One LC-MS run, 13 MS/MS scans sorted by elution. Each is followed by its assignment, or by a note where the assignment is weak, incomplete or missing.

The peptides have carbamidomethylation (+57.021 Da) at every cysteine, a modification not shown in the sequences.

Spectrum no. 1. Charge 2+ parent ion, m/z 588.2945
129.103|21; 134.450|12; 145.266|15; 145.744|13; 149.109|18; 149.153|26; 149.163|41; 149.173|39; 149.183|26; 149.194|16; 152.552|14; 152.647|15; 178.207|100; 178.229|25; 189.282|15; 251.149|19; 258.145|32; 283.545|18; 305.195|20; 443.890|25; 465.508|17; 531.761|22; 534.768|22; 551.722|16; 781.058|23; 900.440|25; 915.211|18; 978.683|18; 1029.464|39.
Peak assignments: -
Putative IDs: unidentified

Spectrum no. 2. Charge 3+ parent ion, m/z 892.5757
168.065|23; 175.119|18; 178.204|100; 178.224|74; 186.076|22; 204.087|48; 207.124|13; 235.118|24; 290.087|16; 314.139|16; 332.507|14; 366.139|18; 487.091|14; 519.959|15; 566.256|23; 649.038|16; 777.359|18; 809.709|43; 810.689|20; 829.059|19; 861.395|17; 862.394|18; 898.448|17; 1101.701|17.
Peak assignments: -
Putative IDs: unknown

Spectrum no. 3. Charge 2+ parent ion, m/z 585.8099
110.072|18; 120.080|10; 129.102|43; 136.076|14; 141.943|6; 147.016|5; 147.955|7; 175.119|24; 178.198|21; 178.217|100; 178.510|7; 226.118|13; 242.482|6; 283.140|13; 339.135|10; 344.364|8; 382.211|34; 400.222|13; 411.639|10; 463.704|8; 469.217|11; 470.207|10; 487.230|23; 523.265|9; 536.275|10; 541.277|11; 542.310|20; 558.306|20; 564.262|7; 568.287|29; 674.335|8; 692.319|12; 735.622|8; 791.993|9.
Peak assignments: -
Putative IDs: no confident match

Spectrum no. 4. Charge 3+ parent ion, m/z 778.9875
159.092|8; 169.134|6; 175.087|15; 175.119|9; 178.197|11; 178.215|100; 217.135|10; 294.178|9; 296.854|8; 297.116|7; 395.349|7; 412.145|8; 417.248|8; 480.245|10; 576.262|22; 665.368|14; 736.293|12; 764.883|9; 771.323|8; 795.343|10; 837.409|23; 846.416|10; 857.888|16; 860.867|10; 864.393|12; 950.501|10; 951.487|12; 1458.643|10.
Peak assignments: -
Putative IDs: no confident match

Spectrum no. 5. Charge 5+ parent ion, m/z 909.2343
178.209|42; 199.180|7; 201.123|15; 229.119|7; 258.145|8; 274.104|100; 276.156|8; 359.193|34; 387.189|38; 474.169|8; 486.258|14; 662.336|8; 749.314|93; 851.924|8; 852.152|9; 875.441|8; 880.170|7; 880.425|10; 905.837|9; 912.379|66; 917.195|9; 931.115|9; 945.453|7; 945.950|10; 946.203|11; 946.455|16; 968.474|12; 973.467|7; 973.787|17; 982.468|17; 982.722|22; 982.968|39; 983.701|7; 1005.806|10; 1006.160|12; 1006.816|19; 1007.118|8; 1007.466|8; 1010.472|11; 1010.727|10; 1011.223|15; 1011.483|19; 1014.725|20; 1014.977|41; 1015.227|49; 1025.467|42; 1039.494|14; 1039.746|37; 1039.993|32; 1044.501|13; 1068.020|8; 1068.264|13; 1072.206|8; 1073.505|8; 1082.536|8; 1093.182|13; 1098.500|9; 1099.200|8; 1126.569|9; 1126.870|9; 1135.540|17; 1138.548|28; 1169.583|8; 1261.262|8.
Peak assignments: -
Putative IDs: not identified

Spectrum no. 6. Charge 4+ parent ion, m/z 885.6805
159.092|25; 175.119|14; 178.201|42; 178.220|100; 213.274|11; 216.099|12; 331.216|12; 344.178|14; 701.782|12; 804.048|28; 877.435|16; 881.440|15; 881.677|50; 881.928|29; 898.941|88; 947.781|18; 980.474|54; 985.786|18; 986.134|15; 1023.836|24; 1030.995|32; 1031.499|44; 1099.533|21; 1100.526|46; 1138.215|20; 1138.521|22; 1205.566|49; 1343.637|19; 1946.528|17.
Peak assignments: 175.119 is y1; 898.941 is y15²⁺; 980.474 is y16²⁺; 1030.995 is y17²⁺; 1205.566 is y20²⁺; 804.048 is y20³⁺; 947.781 is y24³⁺; 159.092 is imm. W; 1031.499 is y17²⁺+i
Putative IDs:
* KNTEILTGSWPDHTYPEGTEAIYKCRPGYR (0.60)

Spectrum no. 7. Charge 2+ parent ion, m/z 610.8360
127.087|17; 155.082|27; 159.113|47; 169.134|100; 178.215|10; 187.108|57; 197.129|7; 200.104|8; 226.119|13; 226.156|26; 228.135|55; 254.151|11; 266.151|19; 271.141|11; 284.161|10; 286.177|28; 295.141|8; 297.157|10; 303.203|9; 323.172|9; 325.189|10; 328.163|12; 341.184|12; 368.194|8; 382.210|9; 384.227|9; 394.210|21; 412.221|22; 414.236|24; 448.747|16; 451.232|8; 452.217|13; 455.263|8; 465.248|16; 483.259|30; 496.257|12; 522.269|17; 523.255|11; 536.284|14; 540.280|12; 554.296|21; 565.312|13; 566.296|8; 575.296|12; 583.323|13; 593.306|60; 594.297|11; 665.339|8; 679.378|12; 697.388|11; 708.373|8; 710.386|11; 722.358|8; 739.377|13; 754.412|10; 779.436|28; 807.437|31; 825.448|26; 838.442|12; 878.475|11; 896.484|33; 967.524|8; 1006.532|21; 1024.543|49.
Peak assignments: -
Putative IDs: unknown

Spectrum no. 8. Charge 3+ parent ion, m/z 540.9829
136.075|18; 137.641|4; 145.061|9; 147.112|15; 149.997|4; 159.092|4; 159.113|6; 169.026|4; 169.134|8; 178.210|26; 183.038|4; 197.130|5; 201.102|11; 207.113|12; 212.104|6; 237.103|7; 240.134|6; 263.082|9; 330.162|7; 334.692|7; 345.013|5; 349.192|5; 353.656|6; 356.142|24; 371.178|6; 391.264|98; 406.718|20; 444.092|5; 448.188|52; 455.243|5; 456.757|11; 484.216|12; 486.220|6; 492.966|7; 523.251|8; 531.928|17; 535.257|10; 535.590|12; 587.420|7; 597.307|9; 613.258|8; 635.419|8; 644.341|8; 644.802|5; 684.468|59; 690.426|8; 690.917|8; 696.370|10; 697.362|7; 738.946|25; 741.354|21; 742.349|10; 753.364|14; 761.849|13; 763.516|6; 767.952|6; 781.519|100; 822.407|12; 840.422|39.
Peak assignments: -
Putative IDs: unassigned

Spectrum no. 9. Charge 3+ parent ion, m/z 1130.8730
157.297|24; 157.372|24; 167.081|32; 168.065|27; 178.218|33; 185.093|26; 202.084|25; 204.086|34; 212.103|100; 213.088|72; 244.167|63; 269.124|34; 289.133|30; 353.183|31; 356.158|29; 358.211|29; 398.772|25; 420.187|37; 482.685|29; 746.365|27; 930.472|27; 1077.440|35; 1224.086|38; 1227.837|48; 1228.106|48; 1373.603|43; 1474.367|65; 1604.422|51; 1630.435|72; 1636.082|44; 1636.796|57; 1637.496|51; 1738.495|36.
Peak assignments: -
Putative IDs: no peptide assigned

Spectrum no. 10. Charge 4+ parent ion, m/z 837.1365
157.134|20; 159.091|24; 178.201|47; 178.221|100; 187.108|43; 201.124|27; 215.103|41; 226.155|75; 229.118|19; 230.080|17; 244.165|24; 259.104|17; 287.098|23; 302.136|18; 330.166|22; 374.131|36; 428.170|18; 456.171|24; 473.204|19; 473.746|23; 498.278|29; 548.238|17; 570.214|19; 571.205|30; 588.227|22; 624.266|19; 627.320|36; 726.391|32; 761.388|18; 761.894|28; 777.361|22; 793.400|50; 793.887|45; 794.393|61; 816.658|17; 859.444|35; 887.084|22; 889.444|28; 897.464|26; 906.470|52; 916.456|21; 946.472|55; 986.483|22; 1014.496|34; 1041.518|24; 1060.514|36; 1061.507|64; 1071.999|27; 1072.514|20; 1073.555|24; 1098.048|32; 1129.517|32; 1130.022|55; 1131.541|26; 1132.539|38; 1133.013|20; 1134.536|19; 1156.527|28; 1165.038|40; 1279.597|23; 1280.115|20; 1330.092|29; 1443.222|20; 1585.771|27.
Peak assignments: -
Putative IDs: none found

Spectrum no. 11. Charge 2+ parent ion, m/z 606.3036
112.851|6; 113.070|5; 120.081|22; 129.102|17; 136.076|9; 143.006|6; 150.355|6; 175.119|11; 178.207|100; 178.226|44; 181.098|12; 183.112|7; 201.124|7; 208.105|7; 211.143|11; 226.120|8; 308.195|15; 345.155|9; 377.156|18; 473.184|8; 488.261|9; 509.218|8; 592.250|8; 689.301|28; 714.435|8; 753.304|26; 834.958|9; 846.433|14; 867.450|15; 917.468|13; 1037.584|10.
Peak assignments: -
Putative IDs: unknown

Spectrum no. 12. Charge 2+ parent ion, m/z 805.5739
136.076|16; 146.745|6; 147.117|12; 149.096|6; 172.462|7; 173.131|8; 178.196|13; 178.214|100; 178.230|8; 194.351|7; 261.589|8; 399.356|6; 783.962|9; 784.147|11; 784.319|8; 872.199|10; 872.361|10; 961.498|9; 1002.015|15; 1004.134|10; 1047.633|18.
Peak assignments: -
Putative IDs: no peptide assigned

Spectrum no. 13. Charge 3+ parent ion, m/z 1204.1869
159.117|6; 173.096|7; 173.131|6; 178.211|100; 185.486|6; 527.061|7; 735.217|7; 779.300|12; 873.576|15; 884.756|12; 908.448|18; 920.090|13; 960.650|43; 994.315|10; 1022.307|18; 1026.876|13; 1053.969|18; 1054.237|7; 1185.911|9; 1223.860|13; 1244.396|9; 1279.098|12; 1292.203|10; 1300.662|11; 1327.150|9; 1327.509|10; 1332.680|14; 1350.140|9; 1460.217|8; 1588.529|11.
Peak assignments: -
Putative IDs: unknown

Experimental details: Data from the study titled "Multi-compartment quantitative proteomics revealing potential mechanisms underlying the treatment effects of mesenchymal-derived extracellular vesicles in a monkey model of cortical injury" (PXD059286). The sample comes from Macaca mulatta. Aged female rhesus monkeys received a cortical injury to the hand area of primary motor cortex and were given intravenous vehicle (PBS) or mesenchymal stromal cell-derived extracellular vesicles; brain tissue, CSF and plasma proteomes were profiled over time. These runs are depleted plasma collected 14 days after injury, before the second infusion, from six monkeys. Experimental condition: material: depleted plasma; health: cortical injury of primary motor cortex; time: 14 days after injury (before second infusion). Peptides were generated by digestion with trypsin. Run on Orbitrap Fusion Lumos, fragmented with HCD.